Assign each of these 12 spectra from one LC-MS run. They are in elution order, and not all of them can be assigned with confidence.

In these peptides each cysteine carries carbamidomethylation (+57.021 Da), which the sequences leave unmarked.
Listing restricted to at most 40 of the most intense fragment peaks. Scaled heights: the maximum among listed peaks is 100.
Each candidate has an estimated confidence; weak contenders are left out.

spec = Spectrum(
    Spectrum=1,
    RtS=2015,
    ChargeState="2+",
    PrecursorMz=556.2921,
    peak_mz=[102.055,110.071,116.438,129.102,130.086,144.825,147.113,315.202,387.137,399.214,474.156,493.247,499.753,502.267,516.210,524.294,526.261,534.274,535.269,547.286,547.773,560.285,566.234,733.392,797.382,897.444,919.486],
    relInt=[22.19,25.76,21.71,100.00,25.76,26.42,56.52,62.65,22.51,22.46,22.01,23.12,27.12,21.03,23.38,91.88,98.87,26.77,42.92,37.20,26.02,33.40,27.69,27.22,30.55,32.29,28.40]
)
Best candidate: unknown

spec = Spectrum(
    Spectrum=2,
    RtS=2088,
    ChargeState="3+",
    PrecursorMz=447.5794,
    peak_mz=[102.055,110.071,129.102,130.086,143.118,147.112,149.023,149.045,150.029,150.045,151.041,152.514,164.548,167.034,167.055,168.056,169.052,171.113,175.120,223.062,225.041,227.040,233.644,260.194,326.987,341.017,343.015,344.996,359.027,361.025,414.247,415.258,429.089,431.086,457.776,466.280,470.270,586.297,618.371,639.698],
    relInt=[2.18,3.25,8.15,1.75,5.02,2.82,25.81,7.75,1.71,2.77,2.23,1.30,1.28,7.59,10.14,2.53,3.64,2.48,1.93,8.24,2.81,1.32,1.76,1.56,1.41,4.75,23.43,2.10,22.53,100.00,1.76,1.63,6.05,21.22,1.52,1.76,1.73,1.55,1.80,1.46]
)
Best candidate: not identified

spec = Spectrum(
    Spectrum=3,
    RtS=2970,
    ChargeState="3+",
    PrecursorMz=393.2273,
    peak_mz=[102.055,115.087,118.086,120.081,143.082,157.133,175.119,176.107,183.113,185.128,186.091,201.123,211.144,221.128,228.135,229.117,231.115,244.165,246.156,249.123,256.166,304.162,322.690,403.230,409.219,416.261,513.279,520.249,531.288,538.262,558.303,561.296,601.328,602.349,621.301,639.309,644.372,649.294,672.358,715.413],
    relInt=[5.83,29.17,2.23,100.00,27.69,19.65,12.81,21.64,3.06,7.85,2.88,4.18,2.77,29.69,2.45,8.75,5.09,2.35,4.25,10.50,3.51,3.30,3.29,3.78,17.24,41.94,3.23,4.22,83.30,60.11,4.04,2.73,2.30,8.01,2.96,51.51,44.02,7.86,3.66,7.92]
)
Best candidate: unknown

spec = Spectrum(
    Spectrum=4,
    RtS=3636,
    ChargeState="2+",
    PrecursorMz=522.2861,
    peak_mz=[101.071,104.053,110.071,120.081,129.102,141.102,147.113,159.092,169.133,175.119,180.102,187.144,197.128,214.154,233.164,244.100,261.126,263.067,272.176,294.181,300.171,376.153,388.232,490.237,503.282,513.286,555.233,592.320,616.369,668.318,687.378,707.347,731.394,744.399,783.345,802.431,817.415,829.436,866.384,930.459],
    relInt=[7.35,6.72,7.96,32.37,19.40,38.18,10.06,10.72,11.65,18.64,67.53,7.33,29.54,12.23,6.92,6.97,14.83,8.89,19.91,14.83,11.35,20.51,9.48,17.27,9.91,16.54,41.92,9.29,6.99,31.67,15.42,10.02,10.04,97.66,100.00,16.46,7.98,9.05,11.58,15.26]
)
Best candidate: QLADIVQEK (probable, 85%)
Assigned peaks:
129.102  y1-H2O
513.286  p-H2O^2
802.431  y7
214.154  a2
300.171  y5-NH3^2
147.113  y1
731.394  y6
503.282  y4
101.071  a1
616.369  y5
Probably co-isolated: LM[+15.9949]DIGCYR [z=2] - y1 175.119, b2 261.126, b3 376.153, y4 555.233, y5 668.318, y6 783.345

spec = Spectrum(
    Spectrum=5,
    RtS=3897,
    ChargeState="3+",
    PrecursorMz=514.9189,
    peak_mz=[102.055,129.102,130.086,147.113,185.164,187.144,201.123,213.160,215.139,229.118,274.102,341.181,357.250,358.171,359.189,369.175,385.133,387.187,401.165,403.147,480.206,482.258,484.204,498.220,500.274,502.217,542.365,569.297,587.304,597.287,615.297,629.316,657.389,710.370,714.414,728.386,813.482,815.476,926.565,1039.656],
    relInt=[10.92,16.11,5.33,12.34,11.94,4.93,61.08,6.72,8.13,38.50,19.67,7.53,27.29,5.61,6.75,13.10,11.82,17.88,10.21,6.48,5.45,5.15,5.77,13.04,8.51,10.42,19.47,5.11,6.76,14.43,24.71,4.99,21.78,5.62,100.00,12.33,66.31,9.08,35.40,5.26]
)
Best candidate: no confident match

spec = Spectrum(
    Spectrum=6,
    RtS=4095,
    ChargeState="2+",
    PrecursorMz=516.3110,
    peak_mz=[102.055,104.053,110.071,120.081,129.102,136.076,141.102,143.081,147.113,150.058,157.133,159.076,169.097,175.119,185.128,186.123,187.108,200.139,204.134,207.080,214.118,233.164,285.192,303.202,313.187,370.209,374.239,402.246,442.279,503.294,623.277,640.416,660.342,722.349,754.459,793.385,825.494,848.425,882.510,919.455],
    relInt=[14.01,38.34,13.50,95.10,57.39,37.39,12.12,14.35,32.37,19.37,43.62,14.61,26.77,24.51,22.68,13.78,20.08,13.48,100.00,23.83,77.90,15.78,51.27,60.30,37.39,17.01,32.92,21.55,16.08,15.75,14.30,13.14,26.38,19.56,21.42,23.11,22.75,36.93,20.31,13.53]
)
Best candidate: not identified

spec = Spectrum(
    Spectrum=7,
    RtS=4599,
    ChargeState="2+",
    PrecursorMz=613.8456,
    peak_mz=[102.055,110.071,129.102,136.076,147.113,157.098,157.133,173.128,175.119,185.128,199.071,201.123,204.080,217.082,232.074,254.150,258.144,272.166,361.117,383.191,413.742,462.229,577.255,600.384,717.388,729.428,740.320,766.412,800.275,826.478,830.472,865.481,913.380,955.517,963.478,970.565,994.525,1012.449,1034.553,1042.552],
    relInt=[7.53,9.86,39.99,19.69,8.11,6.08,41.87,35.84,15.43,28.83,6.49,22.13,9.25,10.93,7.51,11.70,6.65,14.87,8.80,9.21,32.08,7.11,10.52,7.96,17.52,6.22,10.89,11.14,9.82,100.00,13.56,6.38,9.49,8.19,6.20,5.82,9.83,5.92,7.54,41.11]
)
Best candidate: ALSEPELQALR (probable, 90%)
Assigned peaks:
826.478  y7
157.133  a2
1042.552  y9
173.128  internal LS-CO
413.742  y7^2
185.128  b2
201.123  internal LS
175.119  y1
254.150  b3-H2O
217.082  internal SE
383.191  b4-H2O
955.517  y8
600.384  y5
1034.553  b10-H2O
102.055  immonium E
199.071  internal SE-H2O
729.428  y6
Probably co-isolated: CAEVTEFTLR [z=2] - b2 232.074, b3 361.117, y6 766.412, y7 865.481, y8 994.525

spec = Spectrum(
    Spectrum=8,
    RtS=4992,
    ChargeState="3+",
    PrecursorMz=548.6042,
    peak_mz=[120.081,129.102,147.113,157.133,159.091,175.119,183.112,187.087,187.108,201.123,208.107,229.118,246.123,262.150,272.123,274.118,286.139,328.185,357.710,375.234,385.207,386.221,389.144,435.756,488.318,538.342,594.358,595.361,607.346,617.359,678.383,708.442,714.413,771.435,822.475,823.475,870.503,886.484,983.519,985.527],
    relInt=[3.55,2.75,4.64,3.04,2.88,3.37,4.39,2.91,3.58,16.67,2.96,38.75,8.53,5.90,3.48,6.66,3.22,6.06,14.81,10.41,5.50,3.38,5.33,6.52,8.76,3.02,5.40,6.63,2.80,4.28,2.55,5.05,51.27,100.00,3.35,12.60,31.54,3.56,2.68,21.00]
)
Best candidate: unassigned

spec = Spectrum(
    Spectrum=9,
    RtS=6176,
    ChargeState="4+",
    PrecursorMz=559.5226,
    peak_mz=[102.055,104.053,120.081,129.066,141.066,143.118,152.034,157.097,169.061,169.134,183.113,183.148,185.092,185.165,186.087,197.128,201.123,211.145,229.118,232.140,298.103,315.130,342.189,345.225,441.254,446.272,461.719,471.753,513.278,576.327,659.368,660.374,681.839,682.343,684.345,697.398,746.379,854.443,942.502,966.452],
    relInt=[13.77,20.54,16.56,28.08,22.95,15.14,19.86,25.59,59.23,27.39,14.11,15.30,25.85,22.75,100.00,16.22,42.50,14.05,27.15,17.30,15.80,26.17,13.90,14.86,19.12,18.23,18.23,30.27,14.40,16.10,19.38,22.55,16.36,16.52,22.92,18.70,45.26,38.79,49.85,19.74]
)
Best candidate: not identified

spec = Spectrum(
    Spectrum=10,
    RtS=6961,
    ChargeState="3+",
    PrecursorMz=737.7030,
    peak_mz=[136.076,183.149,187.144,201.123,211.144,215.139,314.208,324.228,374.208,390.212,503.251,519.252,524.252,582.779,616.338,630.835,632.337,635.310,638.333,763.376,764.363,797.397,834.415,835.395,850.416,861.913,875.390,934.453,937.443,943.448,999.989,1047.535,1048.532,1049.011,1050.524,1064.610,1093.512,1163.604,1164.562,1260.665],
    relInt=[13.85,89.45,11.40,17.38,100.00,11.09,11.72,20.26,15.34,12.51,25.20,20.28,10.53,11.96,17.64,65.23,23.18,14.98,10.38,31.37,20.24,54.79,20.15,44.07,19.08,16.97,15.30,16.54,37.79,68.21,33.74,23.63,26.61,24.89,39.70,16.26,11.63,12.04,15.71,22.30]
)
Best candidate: no confident match
A peptide near this m/z would explain some peaks: M[+15.9949]KDLNAADIEGAMAMIEGSAR [z=3] - y4 390.212, y5 519.252, y6 632.337, y7 763.376, y8 834.415, b8 875.390, y11 1093.512

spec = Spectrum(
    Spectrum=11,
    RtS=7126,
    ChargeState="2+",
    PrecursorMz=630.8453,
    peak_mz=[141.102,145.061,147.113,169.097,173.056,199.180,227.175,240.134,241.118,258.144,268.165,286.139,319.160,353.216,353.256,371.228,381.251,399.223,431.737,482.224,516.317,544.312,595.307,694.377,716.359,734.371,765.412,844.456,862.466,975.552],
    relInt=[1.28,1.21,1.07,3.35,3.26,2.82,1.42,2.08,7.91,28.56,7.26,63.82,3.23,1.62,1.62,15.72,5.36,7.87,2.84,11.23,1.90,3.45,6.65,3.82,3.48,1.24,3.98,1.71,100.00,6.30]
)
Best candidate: no peptide assigned

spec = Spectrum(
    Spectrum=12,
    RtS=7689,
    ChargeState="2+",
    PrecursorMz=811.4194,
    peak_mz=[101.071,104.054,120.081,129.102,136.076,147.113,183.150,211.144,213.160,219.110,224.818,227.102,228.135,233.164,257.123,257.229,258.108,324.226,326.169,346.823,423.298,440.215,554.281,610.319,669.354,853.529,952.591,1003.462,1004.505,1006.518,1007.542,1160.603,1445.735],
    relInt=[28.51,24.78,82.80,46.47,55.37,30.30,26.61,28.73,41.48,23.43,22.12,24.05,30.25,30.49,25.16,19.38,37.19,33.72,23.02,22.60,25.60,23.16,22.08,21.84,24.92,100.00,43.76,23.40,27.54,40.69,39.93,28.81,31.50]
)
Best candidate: none found

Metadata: Proteolysis was carried out with trypsin. The fragmentation method was HCD, and the measurements were made on Orbitrap Exploris 480.